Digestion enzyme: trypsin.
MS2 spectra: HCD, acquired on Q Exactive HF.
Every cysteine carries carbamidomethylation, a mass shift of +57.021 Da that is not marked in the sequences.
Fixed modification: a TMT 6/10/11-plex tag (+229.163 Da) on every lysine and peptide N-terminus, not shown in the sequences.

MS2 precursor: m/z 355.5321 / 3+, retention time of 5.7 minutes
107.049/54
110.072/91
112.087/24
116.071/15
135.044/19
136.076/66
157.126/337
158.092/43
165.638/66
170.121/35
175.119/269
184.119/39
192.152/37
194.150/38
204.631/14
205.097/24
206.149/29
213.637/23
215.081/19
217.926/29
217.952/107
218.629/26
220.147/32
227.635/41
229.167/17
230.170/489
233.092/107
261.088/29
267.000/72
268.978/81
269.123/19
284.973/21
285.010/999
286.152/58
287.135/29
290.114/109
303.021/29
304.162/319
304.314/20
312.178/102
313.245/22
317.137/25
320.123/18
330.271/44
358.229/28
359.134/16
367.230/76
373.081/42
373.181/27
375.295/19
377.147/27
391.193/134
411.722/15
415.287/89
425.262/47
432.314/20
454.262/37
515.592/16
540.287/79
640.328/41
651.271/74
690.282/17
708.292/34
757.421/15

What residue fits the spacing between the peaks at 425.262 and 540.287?
The separation is 115.025, consistent with aspartate (D) at residue mass 115.027.

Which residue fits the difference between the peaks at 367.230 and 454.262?
gap=87.032; residue=serine (S); residue mass=87.032

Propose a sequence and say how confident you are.
HSADLHR
Confidence: 99%
Could also be: none found

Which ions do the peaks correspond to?
230.170 (whole tag); 175.119 (y1); 312.178 (y2); 110.072 (imm H); 540.287 (y4); 367.230 (b1); 425.262 (y3); 158.092 (y1-NH3); 227.635 (b2++); 640.328 (b4); 184.119 (b1++); 454.262 (b2); 218.629 (b2-H2O++); 112.087 (imm R-NH3)